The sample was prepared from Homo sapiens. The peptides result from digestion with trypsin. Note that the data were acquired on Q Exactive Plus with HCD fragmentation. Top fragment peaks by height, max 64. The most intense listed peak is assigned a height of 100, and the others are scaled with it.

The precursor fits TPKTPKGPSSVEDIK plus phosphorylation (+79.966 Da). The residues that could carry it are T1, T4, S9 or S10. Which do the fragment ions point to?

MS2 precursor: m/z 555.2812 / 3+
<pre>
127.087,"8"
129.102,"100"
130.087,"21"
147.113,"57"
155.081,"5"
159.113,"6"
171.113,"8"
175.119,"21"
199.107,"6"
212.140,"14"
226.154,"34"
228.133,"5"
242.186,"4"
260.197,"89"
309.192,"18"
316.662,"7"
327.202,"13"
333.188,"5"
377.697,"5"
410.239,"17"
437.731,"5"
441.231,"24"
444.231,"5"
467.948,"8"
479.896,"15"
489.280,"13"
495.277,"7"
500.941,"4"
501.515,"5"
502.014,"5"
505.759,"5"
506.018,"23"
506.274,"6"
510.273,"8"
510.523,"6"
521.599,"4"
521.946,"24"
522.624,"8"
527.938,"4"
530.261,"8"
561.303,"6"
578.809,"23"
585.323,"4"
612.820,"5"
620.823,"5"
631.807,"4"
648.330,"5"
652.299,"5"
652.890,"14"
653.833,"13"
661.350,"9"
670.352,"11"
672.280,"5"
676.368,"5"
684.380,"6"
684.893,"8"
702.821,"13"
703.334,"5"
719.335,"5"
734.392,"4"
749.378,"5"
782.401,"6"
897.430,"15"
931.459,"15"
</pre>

It sits on T4: TPKT[Phospho]PKGPSSVEDIK. The signal assigned to b2 at 199.107 and b3 at 327.202 is compatible with T4 and not with T1. The fragment evidence, y8^2 at 437.731, y11^2 at 578.809 and y9 at 931.459, agrees with T4 but not with S9. T4 fits y8^2 at 437.731, y11^2 at 578.809 and y9 at 931.459; the alternative, S10, fails to.

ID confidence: good
Peak annotations: 129.10 [y1-H2O]; 260.20 [y2]; 147.11 [y1]; 578.81 [y11^2]; 130.09 [y1-NH3]; 309.19 [b3-H2O]; 410.24 [b4-H3PO4]; 931.46 [y9]; 653.83 [b13-H3PO4^2]; 702.82 [b13^2]; 327.20 [b3]; 171.11 [a2]; 522.62 [precursor-H3PO4^3]; 684.38 [y13-H3PO4^2]; 199.11 [b2]; 437.73 [y8^2]; 242.19 [y2-H2O]; 585.32 [y5-H2O]; 521.60 [y14^3]